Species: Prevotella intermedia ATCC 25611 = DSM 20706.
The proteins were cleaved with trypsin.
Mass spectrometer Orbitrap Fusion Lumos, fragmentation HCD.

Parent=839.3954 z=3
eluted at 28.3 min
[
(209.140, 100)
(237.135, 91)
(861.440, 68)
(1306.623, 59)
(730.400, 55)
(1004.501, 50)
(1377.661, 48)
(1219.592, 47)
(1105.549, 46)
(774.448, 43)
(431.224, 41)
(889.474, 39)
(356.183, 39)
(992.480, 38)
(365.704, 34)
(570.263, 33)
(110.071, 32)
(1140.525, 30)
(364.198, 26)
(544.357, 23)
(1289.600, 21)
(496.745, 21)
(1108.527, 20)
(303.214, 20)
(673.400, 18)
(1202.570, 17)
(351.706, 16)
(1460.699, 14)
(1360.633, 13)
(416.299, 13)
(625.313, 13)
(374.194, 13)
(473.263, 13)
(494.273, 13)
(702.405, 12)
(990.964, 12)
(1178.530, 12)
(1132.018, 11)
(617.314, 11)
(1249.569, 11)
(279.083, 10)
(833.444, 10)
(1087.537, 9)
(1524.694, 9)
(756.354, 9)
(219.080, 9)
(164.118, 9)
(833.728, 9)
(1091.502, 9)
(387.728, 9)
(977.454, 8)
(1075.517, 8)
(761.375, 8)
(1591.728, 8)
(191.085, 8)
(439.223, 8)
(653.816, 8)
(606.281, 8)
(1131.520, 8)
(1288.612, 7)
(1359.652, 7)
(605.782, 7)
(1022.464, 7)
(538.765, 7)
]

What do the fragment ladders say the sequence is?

The precursor at m/z 839.3954, charge 3+, has a neutral mass of 2515.164 Da.

y ladder (C-terminus first), start = water + proton (19.018):
y2 303.214: +284.196 = a gap that could be K + R
y3 416.299: +113.085 = L/I
y4 544.357: +128.058 = Q
y5 673.400: +129.043 = E
y6 774.448: +101.048 = T
y7 889.474: +115.026 = D
y8 1004.501: +115.027 = D
y9 1105.549: +101.048 = T
y10 1219.592: +114.043 = N
y11 1306.623: +87.031 = S
y12 1377.661: +71.038 = A
y13 1524.694: +147.033 = M(+15.99)
From the last y ion up to MH+: 991.48 = an open gap

The b series goes from the N-terminus, and its starting value is a proton (1.007):
b2 237.135: +236.128 = a gap that could be H + V
b3 374.194: +137.059 = H
b4 473.263: +99.069 = V
b6 617.314: +144.051 = a gap that could be G + S
b7 730.400: +113.086 = L/I
b8 861.440: +131.040 = M
b9 992.480: +131.040 = M

Sequence with mass gaps: [gap 236.128]HV[gap 144.051]LMMM(ox)ASNTDDTEQL[gap 284.196]. Read L as L or I.

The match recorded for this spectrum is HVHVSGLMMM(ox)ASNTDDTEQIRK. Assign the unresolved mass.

236.128 = HV (calculated 236.127)
144.051 = SG (calculated 144.053)
284.196 = RK (calculated 284.196)
Peptide mass: 2515.162 Da (calculated).

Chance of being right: 0.99
Peaks accounted for: 209.140 a2 | 237.135 b2 | 861.440 b8 | 1306.623 y11 | 730.400 b7 | 1004.501 y8 | 1377.661 y12 | 1219.592 y10 | 1105.549 y9 | 774.448 y6 | 431.224 b8^2+ | 889.474 y7 | 356.183 b3-18 | 992.480 b9 | 365.704 b7^2+ | 570.263 b10^2+ | 110.071 imm. H | 1140.525 y20^2+ | 544.357 y4 | 1289.600 y11-17 | 496.745 b9^2+ | 1108.527 y20-64^2+ | 303.214 y2 | 673.400 y5 | 1202.570 y10-17 | 1460.699 y13-64 | 1360.633 y12-17 | 416.299 y3 | 374.194 b3 | 473.263 b4 | 702.405 a7 | 1132.018 y20-17^2+ | 617.314 b6 | 279.083 internal MM(ox) | 833.444 a8 | 1087.537 y9-18 | 1524.694 y13 | 219.080 internal M(ox)A | 387.728 y6^2+ | 1075.517 b10-64 | 191.085 internal M(ox)A-28 | 653.816 y11^2+ | 606.281 b11^2+ M+1 | 1131.520 y20-18^2+ | 1288.612 y11-18 | 1359.652 y12-18 | 605.782 b11^2+ | 1022.464 y18^2+